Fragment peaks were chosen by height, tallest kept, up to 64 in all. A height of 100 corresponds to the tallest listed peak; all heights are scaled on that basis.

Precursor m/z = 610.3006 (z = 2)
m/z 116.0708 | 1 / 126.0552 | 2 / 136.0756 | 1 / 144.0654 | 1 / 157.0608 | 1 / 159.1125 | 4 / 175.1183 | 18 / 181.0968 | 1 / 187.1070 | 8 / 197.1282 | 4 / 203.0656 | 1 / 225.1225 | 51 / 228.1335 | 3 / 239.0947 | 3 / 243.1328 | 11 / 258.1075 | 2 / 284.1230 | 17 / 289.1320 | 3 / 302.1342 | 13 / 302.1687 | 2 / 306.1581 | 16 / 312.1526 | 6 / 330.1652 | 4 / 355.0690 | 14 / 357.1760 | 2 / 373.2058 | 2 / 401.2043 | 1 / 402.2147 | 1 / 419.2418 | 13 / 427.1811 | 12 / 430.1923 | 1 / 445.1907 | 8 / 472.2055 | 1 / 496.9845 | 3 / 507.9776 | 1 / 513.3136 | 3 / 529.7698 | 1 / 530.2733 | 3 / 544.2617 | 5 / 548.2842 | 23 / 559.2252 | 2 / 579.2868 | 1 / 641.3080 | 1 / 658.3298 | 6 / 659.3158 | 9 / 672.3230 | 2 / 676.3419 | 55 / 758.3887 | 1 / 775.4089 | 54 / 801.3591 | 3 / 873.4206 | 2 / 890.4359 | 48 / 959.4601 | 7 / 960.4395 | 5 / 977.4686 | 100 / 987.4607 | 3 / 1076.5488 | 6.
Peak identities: 175.1183 y1; 306.1581 y2; 419.2418 y3; 548.2842 y4; 676.3419 y5; 775.4089 y6; 890.4359 y7; 977.4686 y8; 144.0654 b1; 243.1328 b2; 330.1652 b3; 445.1907 b4; 544.2617 b5; 672.3230 b6; 801.3591 b7; 289.1320 y2-NH3; 402.2147 y3-NH3; 530.2733 y4-H2O; 658.3298 y5-H2O; 659.3158 y5-NH3; 758.3887 y6-NH3; 959.4601 y8-H2O; 960.4395 y8-NH3; 529.7698 y9-H2O++; 225.1225 b2-H2O; 312.1526 b3-H2O; 427.1811 b4-H2O; 116.0708 a1; 302.1687 a3; 159.1125 internal VS-CO; 187.1070 internal VS; 203.0656 internal SD; 228.1335 internal VQ; 258.1075 internal QE; 284.1230 internal VSD-H2O; 302.1342 internal VSD; 357.1760 internal VQE; 401.2043 internal VSDV; 430.1923 internal SDVQ; 472.2055 internal DVQE
Best hit: [+42.0106]-TVSDVQELMR (high)
PTMs: acetylation on the N-terminus | Formula: C50H86N14O19S | Calculated mass: 1218.5914 Da | Intensity explained: 91% | Bond coverage: 9 of 9 | Protein match: 26S proteasome non-ATPase regulatory subunit 9 (PSMD9, O00233) | Position in protein: 19-28

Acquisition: The sample was taken from Homo sapiens. Fragmented by HCD.